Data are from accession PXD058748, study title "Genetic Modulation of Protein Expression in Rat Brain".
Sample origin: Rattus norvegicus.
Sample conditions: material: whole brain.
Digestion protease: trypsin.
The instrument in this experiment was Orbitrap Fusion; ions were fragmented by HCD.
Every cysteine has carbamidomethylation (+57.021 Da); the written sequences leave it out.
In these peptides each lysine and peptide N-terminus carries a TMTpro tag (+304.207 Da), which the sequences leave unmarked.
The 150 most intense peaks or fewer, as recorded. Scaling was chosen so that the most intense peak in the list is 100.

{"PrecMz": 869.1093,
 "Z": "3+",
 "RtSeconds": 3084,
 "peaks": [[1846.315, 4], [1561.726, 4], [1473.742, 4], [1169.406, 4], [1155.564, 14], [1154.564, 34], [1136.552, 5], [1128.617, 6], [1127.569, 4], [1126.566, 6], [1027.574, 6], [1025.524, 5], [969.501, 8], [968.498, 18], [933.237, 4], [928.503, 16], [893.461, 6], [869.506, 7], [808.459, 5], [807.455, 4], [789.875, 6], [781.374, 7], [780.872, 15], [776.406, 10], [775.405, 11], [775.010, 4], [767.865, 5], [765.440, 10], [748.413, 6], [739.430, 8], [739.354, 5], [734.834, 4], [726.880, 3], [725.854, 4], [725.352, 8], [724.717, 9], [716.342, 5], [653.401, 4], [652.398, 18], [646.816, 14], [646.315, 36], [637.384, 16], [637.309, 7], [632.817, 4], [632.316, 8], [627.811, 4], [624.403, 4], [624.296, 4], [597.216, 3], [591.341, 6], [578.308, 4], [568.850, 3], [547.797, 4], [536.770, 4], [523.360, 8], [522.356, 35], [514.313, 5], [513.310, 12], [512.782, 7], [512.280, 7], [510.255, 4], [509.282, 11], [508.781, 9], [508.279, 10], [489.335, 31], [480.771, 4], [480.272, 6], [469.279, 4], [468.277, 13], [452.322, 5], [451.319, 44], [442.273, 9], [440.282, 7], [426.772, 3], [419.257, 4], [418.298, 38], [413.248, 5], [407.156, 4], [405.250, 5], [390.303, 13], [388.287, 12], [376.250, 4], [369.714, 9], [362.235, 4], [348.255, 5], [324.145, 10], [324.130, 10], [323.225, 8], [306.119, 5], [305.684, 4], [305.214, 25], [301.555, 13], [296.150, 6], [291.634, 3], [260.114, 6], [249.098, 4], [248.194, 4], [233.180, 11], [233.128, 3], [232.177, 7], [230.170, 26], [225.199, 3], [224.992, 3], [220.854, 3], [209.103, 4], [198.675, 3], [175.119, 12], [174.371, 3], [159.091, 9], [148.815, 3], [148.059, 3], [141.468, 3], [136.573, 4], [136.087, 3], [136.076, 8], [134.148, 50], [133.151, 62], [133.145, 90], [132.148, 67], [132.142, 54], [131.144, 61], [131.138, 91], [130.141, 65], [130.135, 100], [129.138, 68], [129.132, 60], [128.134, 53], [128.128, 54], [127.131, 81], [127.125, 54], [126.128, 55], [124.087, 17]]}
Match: LAYSNDGEHWTVYQDAK
Match probability: 99%
Elemental formula: C105[13C]14H175N25[15N]4O36 | Theoretical neutral mass: 2604.3106 Da | Mass error: -1.7 ppm | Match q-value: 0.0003 | Protein: EGF-like repeat and discoidin I-like domain-containing protein 3 (Edil3, A6I4M7) | Position in protein: 409-425 | Protein's organism: Rattus norvegicus | Order taken from the database: N5-D6
Assignments:
451.32	y1
522.36	y2
637.38	y3
765.44	y4
928.50	y5
1027.57	y6
1128.62	y7
418.30	b1
489.34	b2
652.40	b3
739.43	b4
968.50	b6
1025.52	b7
1154.56	b8
646.32	b9(2+)
739.35	b10(2+)
789.88	b11(2+)
748.41	y4-NH3
1136.55	b8-H2O
637.31	b9-H2O(2+)
1561.73	b11-NH3
780.87	b11-H2O(2+)
390.30	a1
624.40	a3
1126.57	a8
296.15	int. HW-CO
306.12	int. GEH-H2O
324.13	int. GEH
324.15	int. HW
407.16	int. YQD
136.08	Y immonium
159.09	W immonium
305.21	whole tag
126.13	tag reporter
127.13	tag reporter
127.13	tag reporter
128.13	tag reporter
128.13	tag reporter
129.13	tag reporter
129.14	tag reporter
130.14	tag reporter
130.14	tag reporter
131.14	tag reporter
131.14	tag reporter
132.14	tag reporter
132.15	tag reporter
133.15	tag reporter
133.15	tag reporter
134.15	tag reporter
452.32	y1 13C
523.36	y2 13C
646.82	b9(2+) 13C
653.40	b3 13C
781.37	b11-H2O(2+) 13C
969.50	b6 13C
1127.57	a8 13C
1155.56	b8 13C